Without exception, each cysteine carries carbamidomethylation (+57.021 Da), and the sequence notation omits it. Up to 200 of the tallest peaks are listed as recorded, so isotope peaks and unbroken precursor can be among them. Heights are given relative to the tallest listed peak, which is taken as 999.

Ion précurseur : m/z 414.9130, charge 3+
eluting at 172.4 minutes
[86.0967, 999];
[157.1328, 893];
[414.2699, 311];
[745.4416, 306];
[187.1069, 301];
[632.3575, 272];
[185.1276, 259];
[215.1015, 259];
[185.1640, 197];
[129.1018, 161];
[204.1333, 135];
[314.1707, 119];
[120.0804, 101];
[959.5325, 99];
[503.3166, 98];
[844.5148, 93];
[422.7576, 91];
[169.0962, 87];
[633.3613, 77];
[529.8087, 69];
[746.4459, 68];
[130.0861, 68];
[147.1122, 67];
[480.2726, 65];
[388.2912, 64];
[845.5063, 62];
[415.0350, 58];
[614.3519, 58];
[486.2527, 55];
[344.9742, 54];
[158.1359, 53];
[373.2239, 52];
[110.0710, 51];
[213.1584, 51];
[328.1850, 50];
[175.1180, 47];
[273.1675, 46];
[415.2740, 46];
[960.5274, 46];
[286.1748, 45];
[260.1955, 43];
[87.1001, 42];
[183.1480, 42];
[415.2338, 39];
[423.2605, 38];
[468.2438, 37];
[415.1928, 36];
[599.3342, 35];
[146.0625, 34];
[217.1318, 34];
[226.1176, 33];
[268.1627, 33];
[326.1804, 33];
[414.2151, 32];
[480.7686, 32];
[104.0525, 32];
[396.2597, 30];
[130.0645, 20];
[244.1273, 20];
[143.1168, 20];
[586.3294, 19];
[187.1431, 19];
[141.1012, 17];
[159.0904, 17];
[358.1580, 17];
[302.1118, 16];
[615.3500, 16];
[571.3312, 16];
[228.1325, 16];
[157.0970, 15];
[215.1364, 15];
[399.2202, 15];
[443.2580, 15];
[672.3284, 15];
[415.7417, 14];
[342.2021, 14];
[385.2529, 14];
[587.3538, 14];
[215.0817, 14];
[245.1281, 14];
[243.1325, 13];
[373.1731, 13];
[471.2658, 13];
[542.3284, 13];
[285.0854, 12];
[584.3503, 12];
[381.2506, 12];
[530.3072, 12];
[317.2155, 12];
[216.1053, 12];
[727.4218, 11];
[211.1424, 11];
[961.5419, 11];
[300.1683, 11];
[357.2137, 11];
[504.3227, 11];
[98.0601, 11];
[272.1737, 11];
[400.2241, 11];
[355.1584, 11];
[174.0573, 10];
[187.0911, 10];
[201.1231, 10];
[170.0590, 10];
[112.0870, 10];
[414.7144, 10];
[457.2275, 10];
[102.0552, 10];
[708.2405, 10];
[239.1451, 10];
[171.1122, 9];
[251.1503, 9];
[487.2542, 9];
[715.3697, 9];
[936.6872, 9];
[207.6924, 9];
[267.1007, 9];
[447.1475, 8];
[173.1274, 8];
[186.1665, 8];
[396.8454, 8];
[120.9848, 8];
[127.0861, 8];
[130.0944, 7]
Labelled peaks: y1 +K = 147.11; y2 +L = 260.20; y3 +K = 388.29; y4 +D = 503.32; y5 +E = 632.36; y6 +I = 745.44; y6^2+ = 373.22; y7 +V = 844.51; y7^2+ = 422.76; y8 +D = 959.53; y8^2+ = 480.27; y9^2+ +V = 529.81; b2 +AL = 185.13; b4 +VD = 399.22; y1-H2O = 129.10; y1-NH3 = 130.09; y5-H2O = 614.35; y8-H2O^2+ = 471.27; a2 = 157.13; internal LV-CO = 185.16; internal VD-CO = 187.11; internal LV = 213.16; internal VD = 215.10; internal IE-CO = 215.14; internal IE = 243.13; internal DK = 244.13; internal VDV = 314.17; internal LVD = 328.19; internal VIE = 342.20; internal EDK-H2O = 355.16; internal DKL = 357.21; internal IED = 358.16; internal EDK = 373.17; internal DVIE = 457.23; internal IEDK = 486.25; imm. L/I = 86.10; imm. E = 102.06; imm. L/I 13C = 87.10; a2 13C = 158.14; internal LV-CO 13C = 186.17; internal VD 13C = 216.11; y7^2+ 13C = 423.26; internal IEDK 13C = 487.25; y4 13C = 504.32; y9^2+ 13C = 530.31; y5-H2O 13C = 615.35; y5 13C = 633.36; y6 13C = 746.45; y8 13C = 960.53
Likeliest peptide: ALVDVIEDKLK - 50% or ALVDVLEDKLK - 50%
Mass alone cannot separate the I and L versions.

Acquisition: Species: Homo sapiens. Fragmentation: HCD.